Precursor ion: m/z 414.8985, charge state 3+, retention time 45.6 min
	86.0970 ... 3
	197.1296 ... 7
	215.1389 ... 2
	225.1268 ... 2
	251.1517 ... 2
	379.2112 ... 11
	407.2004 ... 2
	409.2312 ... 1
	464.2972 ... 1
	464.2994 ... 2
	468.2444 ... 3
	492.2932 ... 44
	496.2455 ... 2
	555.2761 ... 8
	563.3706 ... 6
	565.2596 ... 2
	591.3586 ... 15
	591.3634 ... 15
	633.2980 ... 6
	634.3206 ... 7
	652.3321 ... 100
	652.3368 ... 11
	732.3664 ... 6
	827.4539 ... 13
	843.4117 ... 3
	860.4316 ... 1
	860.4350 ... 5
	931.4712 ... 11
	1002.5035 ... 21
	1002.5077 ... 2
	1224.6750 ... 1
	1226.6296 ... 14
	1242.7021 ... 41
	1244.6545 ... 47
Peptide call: LHQIVPSYGTK
Probability: 99%
Mods: none | Molecular formula: C57H91N15O16 | Monoisotopic mass: 1241.6768 Da | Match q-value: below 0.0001 | Neutral mass: 1241.674 Da
Peak annotations: 86.0970 [L/I immonium]; 197.1296 [int. VP]; 251.1517 [b2]; 379.2112 [b3]; 409.2312 [prec-NH3(3+)]; 464.2994 [a4]; 468.2444 [y4]; 492.2932 [b4]; 555.2761 [y5]; 563.3706 [a5]; 591.3634 [b5]; 634.3206 [y6-H2O]; 652.3321 [y6]
Likely also present: ELAAQVHDSFK/3 at m/z 415.54, with 496.2455 [y4]; 633.2980 [y5]; 732.3664 [y6]; 860.4316 [y7]; 931.4712 [y8]; 1002.5035 [y9]

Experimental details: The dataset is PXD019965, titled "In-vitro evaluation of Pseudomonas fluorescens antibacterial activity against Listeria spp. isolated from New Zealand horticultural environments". Sample from Pseudomonas fluorescens. Sample conditions: material: cells; medium: BHI broth; time: 24 h growth; extract: whole-cell lysate, tryptic digest. Protease: trypsin. Recorded on TripleTOF 6600.